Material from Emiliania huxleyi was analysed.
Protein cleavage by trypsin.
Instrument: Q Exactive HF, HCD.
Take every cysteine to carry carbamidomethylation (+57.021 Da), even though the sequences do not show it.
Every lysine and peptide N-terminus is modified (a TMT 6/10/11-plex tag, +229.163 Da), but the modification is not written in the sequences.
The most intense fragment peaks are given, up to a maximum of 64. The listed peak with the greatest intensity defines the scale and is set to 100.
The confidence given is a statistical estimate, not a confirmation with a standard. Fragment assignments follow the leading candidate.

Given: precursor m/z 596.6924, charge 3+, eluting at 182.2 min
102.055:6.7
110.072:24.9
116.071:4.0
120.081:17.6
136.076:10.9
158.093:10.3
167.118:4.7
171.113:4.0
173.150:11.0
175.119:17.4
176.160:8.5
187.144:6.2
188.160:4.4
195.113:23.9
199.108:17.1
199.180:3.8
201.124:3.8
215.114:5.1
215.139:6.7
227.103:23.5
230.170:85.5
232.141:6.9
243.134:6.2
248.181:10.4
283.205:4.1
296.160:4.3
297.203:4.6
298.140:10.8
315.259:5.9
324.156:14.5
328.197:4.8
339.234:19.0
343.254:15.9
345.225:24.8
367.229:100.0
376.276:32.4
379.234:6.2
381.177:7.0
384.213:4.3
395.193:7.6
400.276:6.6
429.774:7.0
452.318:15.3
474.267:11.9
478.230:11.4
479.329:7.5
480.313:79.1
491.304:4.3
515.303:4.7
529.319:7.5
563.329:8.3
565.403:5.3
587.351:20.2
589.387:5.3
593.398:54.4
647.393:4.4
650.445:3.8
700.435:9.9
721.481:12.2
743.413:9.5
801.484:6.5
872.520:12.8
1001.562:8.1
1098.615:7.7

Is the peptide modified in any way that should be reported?
Modifications to report: none.

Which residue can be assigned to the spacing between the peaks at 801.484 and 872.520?
A difference of 71.036 is observed; it matches alanine (A), residue mass 71.037.

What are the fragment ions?
175.119 y1, 232.141 y2, 345.225 y3, 474.267 y4, 587.351 y5, 700.435 y6, 801.484 y7, 872.520 y8, 1001.562 y9, 1098.615 y10, 367.229 b1, 480.313 b2, 593.398 b3, 297.203 b3++, 158.093 y1-NH3, 215.114 y2-NH3, 328.197 y3-NH3, 339.234 a1, 452.318 a2, 565.403 a3, 167.118 internal PP-CO, 171.113 internal LG, 187.144 internal TL-CO, 195.113 internal PP, 199.108 internal PE-CO, 215.139 internal TL, 227.103 internal PE, 243.134 internal LE, 298.140 internal PEA, 324.156 internal PPE, 395.193 internal PPEA, 102.055 immonium E, 110.072 immonium H, 230.170 intact tag

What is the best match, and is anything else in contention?
HILPPEATLLELGR, 99%

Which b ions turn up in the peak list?
b1, b2 and b3.

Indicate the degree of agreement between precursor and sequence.
Since the calculated m/z is 596.6909, the error works out to +2.5 ppm.